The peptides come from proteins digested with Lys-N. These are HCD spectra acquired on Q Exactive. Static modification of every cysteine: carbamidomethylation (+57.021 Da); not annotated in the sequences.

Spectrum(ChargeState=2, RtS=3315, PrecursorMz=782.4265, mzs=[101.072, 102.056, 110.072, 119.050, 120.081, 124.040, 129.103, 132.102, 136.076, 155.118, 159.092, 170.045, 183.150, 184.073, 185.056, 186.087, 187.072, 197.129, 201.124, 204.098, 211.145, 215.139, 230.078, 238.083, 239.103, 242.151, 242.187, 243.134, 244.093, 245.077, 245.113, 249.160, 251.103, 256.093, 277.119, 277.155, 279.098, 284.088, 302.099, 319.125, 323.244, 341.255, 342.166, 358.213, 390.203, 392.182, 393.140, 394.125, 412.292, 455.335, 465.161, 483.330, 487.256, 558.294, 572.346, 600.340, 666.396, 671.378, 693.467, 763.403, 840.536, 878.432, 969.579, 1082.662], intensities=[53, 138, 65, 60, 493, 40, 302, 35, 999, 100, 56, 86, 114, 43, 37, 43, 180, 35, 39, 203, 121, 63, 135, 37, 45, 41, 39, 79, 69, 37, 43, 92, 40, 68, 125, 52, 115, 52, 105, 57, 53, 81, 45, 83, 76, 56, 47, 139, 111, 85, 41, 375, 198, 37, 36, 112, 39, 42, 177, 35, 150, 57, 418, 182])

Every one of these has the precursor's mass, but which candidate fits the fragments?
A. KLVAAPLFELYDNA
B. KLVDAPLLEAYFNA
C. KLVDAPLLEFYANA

A, KLVAAPLFELYDNA. Matched b and y fragment ions: 10 for A, 3 for B and 3 for C.

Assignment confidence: 0.99
Peaks accounted for: y2 204.10; y3 319.13; b2 242.19; b3 341.26; b4 412.29; b5 483.33; b7 693.47; b8 840.54; b9 969.58; b10 1082.66; y2-H2O 186.09; y2-NH3 187.07; y3-NH3 302.10; y4-NH3 465.16; b3-H2O 323.24; a5 455.34; int PL-CO 183.15; int PL 211.15; int EL-CO 215.14; int DN 230.08; int VAA 242.15; int EL 243.13; int LY-CO 249.16; int YD-CO 251.10; int FE 277.12; int LY 277.16; int YD 279.10; int PLF 358.21; int LFE 390.20; int LYD 392.18; int YDN 393.14; int PLFE 487.26; int PLFEL 600.34; int PLFELY 763.40; immonium E 102.06; immonium F 120.08; immonium Y 136.08